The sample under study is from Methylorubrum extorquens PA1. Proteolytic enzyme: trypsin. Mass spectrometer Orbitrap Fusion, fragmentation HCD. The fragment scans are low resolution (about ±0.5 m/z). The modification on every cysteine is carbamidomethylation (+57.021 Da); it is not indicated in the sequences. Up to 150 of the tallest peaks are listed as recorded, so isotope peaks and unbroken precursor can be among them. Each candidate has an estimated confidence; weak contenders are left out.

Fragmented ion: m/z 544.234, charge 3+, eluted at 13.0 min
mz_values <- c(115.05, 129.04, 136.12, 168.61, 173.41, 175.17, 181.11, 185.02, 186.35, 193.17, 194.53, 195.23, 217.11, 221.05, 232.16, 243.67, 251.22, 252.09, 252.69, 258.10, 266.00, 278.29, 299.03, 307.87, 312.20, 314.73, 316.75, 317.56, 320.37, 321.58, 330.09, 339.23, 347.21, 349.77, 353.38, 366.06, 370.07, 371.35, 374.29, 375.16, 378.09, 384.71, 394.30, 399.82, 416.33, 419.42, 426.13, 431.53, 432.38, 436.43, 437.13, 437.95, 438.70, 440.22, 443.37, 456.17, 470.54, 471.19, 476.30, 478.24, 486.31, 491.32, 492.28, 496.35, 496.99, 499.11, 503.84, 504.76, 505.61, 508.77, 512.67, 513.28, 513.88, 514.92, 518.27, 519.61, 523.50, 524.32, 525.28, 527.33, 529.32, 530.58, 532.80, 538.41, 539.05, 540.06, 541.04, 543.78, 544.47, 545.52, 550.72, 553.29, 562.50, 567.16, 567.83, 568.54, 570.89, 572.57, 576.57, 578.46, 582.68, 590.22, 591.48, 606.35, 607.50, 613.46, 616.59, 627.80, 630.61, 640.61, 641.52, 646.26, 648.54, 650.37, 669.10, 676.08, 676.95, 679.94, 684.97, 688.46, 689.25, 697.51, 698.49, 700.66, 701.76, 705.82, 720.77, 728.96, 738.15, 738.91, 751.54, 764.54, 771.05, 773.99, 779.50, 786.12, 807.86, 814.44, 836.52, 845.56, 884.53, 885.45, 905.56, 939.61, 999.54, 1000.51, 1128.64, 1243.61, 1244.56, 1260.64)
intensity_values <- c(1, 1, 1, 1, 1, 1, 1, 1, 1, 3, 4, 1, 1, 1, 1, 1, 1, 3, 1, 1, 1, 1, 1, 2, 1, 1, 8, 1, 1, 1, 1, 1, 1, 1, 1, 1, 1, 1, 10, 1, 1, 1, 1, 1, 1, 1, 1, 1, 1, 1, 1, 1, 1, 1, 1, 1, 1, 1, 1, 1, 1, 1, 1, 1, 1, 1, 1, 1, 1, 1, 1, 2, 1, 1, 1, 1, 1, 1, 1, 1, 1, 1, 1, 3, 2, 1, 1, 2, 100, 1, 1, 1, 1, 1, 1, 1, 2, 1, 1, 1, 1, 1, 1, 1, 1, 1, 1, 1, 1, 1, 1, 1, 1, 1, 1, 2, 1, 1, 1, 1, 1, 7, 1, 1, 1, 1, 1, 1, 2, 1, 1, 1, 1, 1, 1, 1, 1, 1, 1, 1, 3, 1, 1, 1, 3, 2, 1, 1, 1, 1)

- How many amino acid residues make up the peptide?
  Its length is 14 residues.

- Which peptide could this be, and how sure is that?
  GYGGRDYDDEDRGR 0.99

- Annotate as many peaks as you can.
  Y immonium 136.12
y1 175.17
a2 193.17
b3 278.29
y5++ 316.75
y6++ 374.29
y8++ 513.28
p-H2O+++ 538.41
y9++ 570.89
b6 606.35
b6 isotope 607.50
b13++ 728.96
b8 884.53
b8 isotope 885.45
b9 999.54
b9 isotope 1000.51
b10 1128.64
b11 1243.61
b11 isotope 1244.56

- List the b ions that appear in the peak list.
  b3, b6, b8, b9, b10, b11 and b13.

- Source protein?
  Uncharacterized protein (BK022_08540, A0A1S1P1Z0), residues 39 to 52.

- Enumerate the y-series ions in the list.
  y1, y5, y6, y8 and y9.